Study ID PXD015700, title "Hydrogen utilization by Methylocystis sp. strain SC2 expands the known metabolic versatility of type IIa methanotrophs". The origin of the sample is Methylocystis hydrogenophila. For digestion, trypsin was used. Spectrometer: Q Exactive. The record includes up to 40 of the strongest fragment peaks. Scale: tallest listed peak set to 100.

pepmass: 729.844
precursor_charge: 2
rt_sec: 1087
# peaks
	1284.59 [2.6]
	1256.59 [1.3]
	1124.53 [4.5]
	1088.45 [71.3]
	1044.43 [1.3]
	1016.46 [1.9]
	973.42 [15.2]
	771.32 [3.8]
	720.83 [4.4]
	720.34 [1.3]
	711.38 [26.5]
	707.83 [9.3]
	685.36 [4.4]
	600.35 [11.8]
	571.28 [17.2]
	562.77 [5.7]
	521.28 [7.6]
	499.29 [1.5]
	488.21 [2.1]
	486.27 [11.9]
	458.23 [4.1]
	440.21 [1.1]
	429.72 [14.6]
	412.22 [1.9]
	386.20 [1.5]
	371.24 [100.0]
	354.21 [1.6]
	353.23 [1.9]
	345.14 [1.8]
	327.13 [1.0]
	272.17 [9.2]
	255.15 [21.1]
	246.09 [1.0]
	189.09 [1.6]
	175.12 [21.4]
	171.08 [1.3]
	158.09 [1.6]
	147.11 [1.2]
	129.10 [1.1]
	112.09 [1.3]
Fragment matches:
* 175.12 = y1 +R
* 371.24 = y3 +PV
* 486.27 = y4 +D
* 429.72 = y7^2 +RTD
* 571.28 = y10^2 +PAD
* 189.09 = b2 +TS
* 973.42 = b9
* 1088.45 = b10 +D
* 158.09 = y1-NH3
* 353.23 = y3-H2O
* 354.21 = y3-NH3
* 1124.53 = y10-NH3
* 562.77 = y10-NH3^2
* 171.08 = b2-H2O
* 488.21 = int DRTD
* 112.09 = imm. R-NH3
Shortlist:
1) TSEPADRTDDPVR [99%]
Mods: none
Chemical formula: C58H95N19O25
Matched intensity: 69%
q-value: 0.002